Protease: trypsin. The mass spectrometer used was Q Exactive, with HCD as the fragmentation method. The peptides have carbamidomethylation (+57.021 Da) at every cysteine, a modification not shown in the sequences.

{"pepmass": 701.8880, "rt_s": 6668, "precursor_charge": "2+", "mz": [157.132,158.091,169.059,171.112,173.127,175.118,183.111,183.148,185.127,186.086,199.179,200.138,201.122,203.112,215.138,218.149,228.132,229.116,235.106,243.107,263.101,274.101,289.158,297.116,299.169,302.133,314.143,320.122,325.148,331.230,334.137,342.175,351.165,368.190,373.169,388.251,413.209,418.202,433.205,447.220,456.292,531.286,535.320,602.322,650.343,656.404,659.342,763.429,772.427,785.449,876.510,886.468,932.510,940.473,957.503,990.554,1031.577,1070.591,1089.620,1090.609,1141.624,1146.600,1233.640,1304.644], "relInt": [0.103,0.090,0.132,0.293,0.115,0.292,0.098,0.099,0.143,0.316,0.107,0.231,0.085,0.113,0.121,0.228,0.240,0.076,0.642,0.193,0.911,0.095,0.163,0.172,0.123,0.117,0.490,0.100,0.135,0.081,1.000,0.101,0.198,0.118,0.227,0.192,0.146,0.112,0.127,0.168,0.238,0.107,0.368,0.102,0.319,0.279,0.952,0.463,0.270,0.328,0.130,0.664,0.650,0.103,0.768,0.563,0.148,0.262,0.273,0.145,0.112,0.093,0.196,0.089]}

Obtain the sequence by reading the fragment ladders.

The neutral mass is 1401.761 Da for the 2+ precursor at m/z 701.8880.

y ions in order from the C-terminus, measured from water plus a proton (19.018):
y2 218.149: +199.131 = a gap (could be A + K, in either order)
y3 331.230: +113.081 = L/I
y4 388.251: +57.021 = G
y5 535.320: +147.069 = F
y6 650.343: +115.023 = D
y7 763.429: +113.086 = L/I
y8 876.510: +113.081 = L/I
y9 990.554: +114.044 = N
y10 1089.620: +99.066 = V
Between the last y ion and the whole peptide (MH+): 313.15 = an open gap

The b series goes from the N-terminus, and its starting value is a proton (1.007):
b2 186.086: +185.079 = a gap (could be A + N, or G + Q, in either order)
b3 314.143: +128.057 = Q
b4 413.209: +99.066 = V

The steps fix [185.079]QVNLLDFGL[199.131], where a mass stands for residues that they leave open. L = Leu or Ile.

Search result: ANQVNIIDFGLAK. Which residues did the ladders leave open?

185.079: AN, 185.080 by calculation
199.131: AK, 199.132 by calculation
Whole peptide: calculated 1401.762 Da, measured 1401.761.

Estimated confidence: very high, 99%
Ion assignments: 990.554 = y9 | 314.143 = b3 | 763.429 = y7 | 535.320 = y5 | 650.343 = y6 | 186.086 = b2 | 1089.620 = y10 | 200.138 = y2-H2O | 218.149 = y2 | 388.251 = y4 | 297.116 = b3-NH3 | 413.209 = b4 | 169.059 = b2-NH3 | 876.510 = y8 | 433.205 = int IDFG | 342.175 = int NQV | 320.122 = int DFG | 158.091 = a2 | 201.122 = y2-NH3 | 331.230 = y3